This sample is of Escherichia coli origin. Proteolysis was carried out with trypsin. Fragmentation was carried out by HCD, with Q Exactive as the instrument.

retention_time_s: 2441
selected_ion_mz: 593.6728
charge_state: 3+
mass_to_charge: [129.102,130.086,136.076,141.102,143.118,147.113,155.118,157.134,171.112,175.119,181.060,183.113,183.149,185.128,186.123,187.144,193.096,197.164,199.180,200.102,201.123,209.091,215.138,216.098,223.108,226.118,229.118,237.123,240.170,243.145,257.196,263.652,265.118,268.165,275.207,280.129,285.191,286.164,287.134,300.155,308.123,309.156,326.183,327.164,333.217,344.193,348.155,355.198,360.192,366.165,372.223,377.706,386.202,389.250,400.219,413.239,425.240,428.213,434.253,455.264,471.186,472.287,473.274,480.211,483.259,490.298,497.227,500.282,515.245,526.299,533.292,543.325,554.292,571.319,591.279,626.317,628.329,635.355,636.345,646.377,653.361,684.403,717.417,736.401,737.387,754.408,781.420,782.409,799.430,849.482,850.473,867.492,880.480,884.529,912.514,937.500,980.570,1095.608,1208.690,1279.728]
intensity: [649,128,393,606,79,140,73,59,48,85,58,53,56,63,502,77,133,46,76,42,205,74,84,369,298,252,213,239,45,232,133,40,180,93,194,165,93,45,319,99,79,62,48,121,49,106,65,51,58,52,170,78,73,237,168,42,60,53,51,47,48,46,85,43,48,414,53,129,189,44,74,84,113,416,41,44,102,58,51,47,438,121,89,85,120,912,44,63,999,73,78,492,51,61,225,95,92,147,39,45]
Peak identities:
129.102: y1-H2O
130.086: y1-NH3
136.076: immonium Y
147.113: y1
157.134: int(AL-CO)
185.128: int(AL)
186.123: b1
187.144: int(LT-CO)
200.102: int(QA)
201.123: int(LD-CO)
215.138: int(LT)
216.098: int(SQ)
229.118: int(LD)
237.123: int(TY-CO)
243.145: int(NK)
257.196: a2
265.118: int(TY)
268.165: b2-NH3
275.207: y2
285.191: b2
286.164: b5 2+
287.134: int(SQA)
300.155: int(ALD)
326.183: int(TNK-H2O)
344.193: int(TNK)
348.155: int(TYT-H2O)
355.198: b3-NH3
366.165: int(TYT)
372.223: b3
377.706: y6 2+
386.202: int(VSQA)
389.250: y3
400.219: b7 2+
413.239: int(ALDI)
425.240: y7-H2O 2+
428.213: int(QALD)
434.253: y7 2+
472.287: y4-H2O
473.274: y4-NH3
480.211: int(TYTN)
483.259: b4-NH3
490.298: y4
500.282: b4
543.325: a5
554.292: b5-NH3
571.319: b5
635.355: y5-H2O
653.361: y5
684.403: b6
736.401: y6-H2O
737.387: y6-NH3
754.408: y6
781.420: b7-H2O
782.409: b7-NH3
799.430: b7
849.482: y7-H2O
850.473: y7-NH3
867.492: y7
912.514: b8
980.570: y8
1095.608: y9
1208.690: y10
1279.728: y11
Putative IDs:
#1 (+57.02)-KVSQALDILTYTNKK	probable
Calculated monoisotopic mass: 1777.9938 Da; Share of listed intensity explained: 76%; Bond coverage: 14 of 14; Protein: Large ribosomal subunit protein uL22 (rplV, P61177); Location: 28-42; Species: Escherichia coli; Observed mass: 1777.997 Da